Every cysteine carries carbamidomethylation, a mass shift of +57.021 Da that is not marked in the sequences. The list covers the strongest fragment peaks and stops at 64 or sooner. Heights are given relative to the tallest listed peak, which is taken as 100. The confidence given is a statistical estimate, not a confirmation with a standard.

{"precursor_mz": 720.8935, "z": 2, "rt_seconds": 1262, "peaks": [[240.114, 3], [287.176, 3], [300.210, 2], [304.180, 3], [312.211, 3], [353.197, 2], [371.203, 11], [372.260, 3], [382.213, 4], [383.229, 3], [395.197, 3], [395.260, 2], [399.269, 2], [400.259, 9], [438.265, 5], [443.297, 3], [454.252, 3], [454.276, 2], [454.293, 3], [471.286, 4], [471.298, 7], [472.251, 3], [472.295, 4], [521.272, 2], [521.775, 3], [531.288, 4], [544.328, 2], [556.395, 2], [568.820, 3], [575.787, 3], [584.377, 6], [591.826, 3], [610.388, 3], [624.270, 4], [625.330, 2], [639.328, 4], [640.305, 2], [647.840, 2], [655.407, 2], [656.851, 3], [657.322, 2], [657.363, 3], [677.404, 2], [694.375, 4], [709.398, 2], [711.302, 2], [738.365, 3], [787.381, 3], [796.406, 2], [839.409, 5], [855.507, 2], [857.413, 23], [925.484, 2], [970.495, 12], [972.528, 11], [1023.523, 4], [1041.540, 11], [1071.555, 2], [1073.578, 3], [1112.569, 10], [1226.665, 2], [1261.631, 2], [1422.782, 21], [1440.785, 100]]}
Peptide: KSLAALAEANTHSK
Certainty: 0.99
Alternatives: n/a
Calculated monoisotopic mass: 1439.7732 Da; Precursor mass error: -0.6 ppm; Intensity explained: 63%; Backbone bonds with an ion: 11 of 13; Protein: PHB granule-associated protein, phasin2 (CCNA_02242, A0A0H3CBK2); Order not fixed by the main ion series: S2-L3, H12-S13
Interpreted peaks:
1440.785	prec+
857.413	y8+
970.495	y9+
1041.540	y10+
371.203	y3+
1112.569	y11+
400.259	b4+
471.298	b5+
584.377	b6+
839.409	y8-H2O+
1023.523	y10-H2O+
639.328	y6-H2O+
443.297	a5+
472.251	y4+
383.229	b4-NH3+
372.260	a4+
656.851	y13++
647.840	b13++
655.407	b7+
353.197	y3-H2O+
657.322	y6+
521.272	y10++
640.305	y6-NH3+
855.507	b9+

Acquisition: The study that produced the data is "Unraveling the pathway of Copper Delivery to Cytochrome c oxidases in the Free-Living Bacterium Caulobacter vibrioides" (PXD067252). The sample under study is from Caulobacter vibrioides NA1000. Recorded for this sample: strain: NA1000; material: whole cells. Enzyme: trypsin. The instrument used was timsTOF Pro.